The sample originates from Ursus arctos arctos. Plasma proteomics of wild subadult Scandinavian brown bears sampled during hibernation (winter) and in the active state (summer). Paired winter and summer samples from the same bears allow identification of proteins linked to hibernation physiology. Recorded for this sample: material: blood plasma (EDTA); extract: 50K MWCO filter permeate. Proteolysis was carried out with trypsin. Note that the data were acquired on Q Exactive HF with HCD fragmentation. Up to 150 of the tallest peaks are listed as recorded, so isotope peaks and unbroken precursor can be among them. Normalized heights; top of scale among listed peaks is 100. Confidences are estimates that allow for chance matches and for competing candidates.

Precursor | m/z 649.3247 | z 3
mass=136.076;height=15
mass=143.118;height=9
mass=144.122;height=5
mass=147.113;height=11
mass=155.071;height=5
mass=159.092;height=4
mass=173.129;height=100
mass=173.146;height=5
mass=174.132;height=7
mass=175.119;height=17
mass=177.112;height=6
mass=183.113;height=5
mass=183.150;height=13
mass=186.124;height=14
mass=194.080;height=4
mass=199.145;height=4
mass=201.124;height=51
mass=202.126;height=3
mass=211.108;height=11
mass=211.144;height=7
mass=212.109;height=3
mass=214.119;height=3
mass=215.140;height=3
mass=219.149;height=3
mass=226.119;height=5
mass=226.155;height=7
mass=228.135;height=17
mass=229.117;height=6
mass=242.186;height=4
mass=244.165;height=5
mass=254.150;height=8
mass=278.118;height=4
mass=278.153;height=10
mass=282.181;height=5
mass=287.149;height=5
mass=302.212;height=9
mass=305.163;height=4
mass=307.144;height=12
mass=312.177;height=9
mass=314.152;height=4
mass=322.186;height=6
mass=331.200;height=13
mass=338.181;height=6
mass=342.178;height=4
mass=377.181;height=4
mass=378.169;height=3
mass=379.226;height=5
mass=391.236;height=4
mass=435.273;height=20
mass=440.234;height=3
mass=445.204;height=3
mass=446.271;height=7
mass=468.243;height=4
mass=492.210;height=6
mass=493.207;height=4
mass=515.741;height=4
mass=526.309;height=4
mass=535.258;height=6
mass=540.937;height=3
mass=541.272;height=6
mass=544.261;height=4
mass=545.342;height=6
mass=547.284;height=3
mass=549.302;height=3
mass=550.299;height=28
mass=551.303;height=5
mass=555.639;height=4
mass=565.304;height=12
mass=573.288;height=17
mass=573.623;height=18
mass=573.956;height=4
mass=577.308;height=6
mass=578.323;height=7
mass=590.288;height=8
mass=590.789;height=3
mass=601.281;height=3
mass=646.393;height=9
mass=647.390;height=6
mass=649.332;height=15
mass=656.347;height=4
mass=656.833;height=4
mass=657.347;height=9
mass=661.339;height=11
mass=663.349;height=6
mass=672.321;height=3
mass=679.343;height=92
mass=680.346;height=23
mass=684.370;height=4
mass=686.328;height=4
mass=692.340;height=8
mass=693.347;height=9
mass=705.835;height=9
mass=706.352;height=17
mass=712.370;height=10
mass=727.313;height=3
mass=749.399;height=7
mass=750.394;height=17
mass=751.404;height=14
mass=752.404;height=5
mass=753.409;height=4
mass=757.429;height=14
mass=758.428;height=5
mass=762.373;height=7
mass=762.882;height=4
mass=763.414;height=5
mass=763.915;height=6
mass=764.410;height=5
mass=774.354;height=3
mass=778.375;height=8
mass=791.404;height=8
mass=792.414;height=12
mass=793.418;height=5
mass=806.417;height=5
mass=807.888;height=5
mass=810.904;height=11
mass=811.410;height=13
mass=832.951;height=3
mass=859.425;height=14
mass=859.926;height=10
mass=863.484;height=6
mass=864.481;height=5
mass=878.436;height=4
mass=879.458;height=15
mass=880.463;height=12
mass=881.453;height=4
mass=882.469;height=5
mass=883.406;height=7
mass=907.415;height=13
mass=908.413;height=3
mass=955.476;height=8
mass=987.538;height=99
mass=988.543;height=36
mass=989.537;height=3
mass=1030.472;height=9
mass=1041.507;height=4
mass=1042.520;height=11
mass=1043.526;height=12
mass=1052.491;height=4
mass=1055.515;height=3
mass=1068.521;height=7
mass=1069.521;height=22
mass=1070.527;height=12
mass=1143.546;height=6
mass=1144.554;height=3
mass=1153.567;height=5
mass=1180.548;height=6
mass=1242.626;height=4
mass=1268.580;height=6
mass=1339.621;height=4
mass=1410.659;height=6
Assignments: 147.113 = y(1); 307.144 = y(2); 535.258 = y(4); 663.349 = y(5); 778.375 = y(6); 907.415 = y(7); 1153.567 = y(9); 1268.580 = y(10); 1339.621 = y(11); 1410.659 = y(12); 705.835 = y(12)^2; 762.373 = y(13)^2; 810.904 = y(14)^2; 540.937 = y(14)^3; 859.425 = y(15)^2; 573.288 = y(15)^3; 229.117 = b(2); 706.352 = b(13)^2; 445.204 = y(7)-H2O^2; 211.108 = b(2)-H2O; 811.410 = b(15)-H2O^2; 201.124 = a(2); 202.126 = a(2)+i; 212.109 = b(2)-H2O+i; 541.272 = y(14)^3+i; 573.623 = y(15)^3+i; 573.956 = y(15)^3+2i; 859.926 = y(15)^2+i; 908.413 = y(7)+i
Sequence: DLPPLAADFVEDKEVC[Carbamidomethyl]K
Certainty: 0.99
Calculated monoisotopic mass: 1944.9503 Da
Mass error: +1.0 ppm
Intensity explained: 20%
Bond coverage: 13 of 16
Precursor neutral mass: 1944.952 Da
Peptide ends: one end was not made by the enzyme
Order taken from the database: D1-L2, F9-V10, E14-V15